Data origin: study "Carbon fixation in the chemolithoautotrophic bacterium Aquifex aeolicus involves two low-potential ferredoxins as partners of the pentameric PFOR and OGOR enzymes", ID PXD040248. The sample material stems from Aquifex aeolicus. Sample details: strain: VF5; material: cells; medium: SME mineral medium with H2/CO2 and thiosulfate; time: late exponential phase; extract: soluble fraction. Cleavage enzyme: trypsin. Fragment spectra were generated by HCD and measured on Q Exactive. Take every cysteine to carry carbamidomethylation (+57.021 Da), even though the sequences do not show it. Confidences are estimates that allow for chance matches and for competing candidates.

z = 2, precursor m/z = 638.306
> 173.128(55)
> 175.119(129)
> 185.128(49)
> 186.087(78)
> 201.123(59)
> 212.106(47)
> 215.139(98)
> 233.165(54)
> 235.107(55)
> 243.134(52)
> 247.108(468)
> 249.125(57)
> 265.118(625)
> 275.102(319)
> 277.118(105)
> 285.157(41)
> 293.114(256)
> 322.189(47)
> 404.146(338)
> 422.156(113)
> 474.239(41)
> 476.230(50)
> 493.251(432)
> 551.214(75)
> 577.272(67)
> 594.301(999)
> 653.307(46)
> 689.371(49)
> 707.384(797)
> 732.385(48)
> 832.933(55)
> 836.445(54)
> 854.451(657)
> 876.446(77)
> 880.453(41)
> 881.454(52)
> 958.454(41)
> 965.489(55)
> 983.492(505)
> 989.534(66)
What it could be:
- EYEFLTGNFR | very high, 99%
Molecular formula: C59H82N14O18 | Cleavages seen: 7 of 9 | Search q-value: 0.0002 | Observed mass: 1274.597 Da | Residues whose order the peaks leave open: E1-Y2, G7-N8
Peak identities:
y5: 594.30
y6: 707.38
y7: 854.45
a2: 265.12
y8: 983.49
y4: 493.25
b3-H2O: 404.15
b2-H2O: 275.10
b2: 293.11
y1: 175.12
b3: 422.16
internal-EF: 277.12
internal-LT: 215.14
b4-H2O: 551.21
y5-NH3: 577.27
internal-EF-CO: 249.13
y8-H2O: 965.49
y7-H2O: 836.45
y4-NH3: 476.23
y6-H2O: 689.37
y2: 322.19